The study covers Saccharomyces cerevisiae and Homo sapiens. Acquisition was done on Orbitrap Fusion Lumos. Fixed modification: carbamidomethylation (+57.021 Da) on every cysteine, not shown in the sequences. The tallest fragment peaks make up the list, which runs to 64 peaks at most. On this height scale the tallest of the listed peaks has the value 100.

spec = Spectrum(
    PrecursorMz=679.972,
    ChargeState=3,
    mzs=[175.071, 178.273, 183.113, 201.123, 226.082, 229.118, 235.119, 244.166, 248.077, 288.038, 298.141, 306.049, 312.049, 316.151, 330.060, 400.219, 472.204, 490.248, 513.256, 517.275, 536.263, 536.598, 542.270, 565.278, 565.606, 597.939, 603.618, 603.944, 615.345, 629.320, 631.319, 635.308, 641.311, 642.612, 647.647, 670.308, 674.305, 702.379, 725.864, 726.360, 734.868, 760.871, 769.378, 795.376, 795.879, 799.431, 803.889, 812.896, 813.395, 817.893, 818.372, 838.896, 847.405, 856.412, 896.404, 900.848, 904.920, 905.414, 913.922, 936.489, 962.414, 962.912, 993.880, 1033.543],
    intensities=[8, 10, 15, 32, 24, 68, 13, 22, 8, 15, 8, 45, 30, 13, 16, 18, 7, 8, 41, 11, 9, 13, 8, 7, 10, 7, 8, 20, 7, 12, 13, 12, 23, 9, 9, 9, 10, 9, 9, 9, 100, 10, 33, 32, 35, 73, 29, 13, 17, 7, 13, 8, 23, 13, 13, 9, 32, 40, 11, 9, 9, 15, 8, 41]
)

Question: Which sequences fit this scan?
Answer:
#1 LDSSS(ph)PNSHPHPSGLNSPK (prob. 0.98)

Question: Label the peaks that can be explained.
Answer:
m/z 175.071: int SS
m/z 201.123: a(2)
m/z 229.118: b(2)
m/z 235.119: int HP
m/z 244.166: y(2)
m/z 298.141: b(3)-H2O
m/z 316.151: b(3)
m/z 400.219: y(8)++
m/z 472.204: b(5)-H3PO4
m/z 517.275: y(10)++
m/z 603.944: y(17)+++
m/z 615.345: y(6)
m/z 629.320: y(12)++
m/z 670.308: int PNSHPH
m/z 702.379: y(7)
m/z 725.864: y(14)-H2O++
m/z 726.360: y(14)-NH3++
m/z 734.868: y(14)++
m/z 769.378: y(15)-H3PO4++
m/z 799.431: y(8)
m/z 812.896: y(16)-H3PO4++
m/z 813.395: y(16)-H3PO4++ isotope
m/z 818.372: y(15)++
m/z 856.412: y(17)-H3PO4++
m/z 913.922: y(18)-H3PO4++
m/z 936.489: y(9)
m/z 962.912: y(18)++
m/z 1033.543: y(10)